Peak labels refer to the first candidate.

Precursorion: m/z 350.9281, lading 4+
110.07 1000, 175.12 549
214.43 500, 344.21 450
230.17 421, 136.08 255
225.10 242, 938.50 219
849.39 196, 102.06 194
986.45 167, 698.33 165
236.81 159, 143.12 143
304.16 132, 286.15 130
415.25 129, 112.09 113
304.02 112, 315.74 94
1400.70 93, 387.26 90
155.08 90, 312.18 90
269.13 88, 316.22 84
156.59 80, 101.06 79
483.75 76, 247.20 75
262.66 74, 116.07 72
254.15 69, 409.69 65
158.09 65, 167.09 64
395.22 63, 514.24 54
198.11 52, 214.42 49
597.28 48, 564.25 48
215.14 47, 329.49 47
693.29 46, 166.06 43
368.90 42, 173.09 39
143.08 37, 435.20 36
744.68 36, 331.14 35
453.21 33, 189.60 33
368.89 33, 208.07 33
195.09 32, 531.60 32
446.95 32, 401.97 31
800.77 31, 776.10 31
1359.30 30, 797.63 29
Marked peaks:
110.07 imm(H)
175.12 y1
344.21 b1
230.17 tag ion
849.39 y6
102.06 imm(E)
986.45 y7
236.81 b4+++
304.16 y2
286.15 y2-H2O
415.25 b2
112.09 imm(R-NH3)
1400.70 p
387.26 a2
316.22 a1
483.75 b6++
158.09 y1-NH3
564.25 y4
329.49 y7+++
693.29 y5
435.20 y3
Rank 1: [+229.1629]-NAHREEMER
Match probability: 0.99
Not ruled out: -
Elemental formula: C53[13C]4H94N19[15N]O19S
Precursor mass error: +0.3 ppm
Intensity explained: 55%
Bond coverage: 8 of 8
Protein match: Myosin phosphatase Rho-interacting protein (MPRIP, Q6WCQ1)
Position in protein: 777-785
Observed mass: 1399.683 Da

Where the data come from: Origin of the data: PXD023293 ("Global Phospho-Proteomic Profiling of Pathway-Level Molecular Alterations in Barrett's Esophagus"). Organism of origin: Homo sapiens. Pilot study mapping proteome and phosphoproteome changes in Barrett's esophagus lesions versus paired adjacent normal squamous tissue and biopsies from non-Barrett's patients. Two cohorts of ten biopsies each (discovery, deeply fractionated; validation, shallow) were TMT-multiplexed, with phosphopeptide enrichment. Recorded for this sample: material: esophageal biopsy; multiplexed: Barrett's esophagus, paired adjacent normal and non-Barrett's control biopsies. Protease for the digest: trypsin. Measured on Q Exactive HF-X. Fragment peaks have been charge-reduced to 1+ wherever their charge could be determined.